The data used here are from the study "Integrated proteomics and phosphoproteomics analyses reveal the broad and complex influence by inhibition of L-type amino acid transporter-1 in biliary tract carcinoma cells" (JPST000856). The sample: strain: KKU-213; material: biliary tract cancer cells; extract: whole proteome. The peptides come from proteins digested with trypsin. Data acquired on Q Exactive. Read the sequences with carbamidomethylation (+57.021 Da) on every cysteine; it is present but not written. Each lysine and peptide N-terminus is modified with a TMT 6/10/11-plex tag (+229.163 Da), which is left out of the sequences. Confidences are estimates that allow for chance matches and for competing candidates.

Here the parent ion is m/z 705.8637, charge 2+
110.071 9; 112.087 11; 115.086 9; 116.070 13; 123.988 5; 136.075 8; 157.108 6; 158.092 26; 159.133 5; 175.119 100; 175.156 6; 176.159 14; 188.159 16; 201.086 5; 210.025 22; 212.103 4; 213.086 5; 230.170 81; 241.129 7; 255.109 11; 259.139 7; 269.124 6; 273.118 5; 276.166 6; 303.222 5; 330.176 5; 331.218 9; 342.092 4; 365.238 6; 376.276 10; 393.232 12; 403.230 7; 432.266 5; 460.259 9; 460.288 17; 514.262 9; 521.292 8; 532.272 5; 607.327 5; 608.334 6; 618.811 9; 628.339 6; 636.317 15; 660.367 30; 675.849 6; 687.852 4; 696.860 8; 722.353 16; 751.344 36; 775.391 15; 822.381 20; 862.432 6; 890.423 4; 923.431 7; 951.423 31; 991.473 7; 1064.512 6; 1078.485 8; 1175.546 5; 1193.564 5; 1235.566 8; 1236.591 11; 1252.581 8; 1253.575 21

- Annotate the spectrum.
  m/z 175.119: y1
m/z 230.170: whole tag
m/z 751.344: b4
m/z 951.423: b6
m/z 660.367: y6
m/z 158.092: y1-17
m/z 822.381: b5
m/z 460.288: y4
m/z 775.391: y7
m/z 636.317: b3
m/z 393.232: b1
m/z 112.087: immonium R-17
m/z 1236.591: b9
m/z 136.075: immonium Y
m/z 521.292: b2
m/z 923.431: a6
m/z 259.139: y2-17
m/z 365.238: a1
m/z 276.166: y2
m/z 1064.512: b7
m/z 157.108: y1-18
m/z 201.086: int. AE
m/z 330.176: y3-17
m/z 890.423: y8

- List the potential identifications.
  YQDDAELATR, strong